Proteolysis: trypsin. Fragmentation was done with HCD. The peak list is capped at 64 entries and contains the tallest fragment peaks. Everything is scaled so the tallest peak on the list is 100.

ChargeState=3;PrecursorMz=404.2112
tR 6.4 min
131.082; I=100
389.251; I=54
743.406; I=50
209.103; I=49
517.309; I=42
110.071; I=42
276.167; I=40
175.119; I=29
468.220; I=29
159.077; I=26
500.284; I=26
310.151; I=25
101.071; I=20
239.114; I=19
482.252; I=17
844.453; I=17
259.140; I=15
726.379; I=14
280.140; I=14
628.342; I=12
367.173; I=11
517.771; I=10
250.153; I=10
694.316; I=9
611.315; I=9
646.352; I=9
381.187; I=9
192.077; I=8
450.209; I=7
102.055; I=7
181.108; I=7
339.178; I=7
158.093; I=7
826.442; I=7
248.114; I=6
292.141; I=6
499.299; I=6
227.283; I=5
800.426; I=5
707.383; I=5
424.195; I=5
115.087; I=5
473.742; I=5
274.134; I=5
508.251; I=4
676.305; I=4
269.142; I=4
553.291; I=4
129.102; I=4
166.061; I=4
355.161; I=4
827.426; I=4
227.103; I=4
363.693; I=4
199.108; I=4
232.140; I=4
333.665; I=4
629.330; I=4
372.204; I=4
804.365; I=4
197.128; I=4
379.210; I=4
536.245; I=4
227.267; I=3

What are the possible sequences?
SAAHTPEQITR, confident

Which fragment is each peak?
131.08 a2; 389.25 y3; 743.41 y6; 209.10 int AH; 517.31 y4; 110.07 immonium H; 276.17 y2; 175.12 y1; 468.22 b5; 159.08 b2; 500.28 y4-NH3; 310.15 int AHT; 101.07 immonium Q; 239.11 int HT; 482.25 y8-H2O^2; 844.45 y7; 259.14 y2-NH3; 726.38 y6-NH3; 280.14 int AAH; 628.34 y5-H2O; 367.17 b4; 517.77 y9-H2O^2; 250.15 y4-H2O^2; 694.32 b7; 646.35 y5; 381.19 int AAHT; 450.21 b5-H2O; 102.06 immonium E; 181.11 int AH-CO; 339.18 a4; 158.09 y1-NH3; 826.44 y7-H2O; 292.14 int AHT-H2O; 499.30 y4-H2O; 274.13 b6-H2O^2; 676.31 b7-H2O; 553.29 y10-H2O^2; 355.16 int PEQ; 827.43 y7-NH3; 227.10 int PE; 363.69 y6-NH3^2; 199.11 int TP; 629.33 y5-NH3; 372.20 y6^2; 804.37 b8-H2O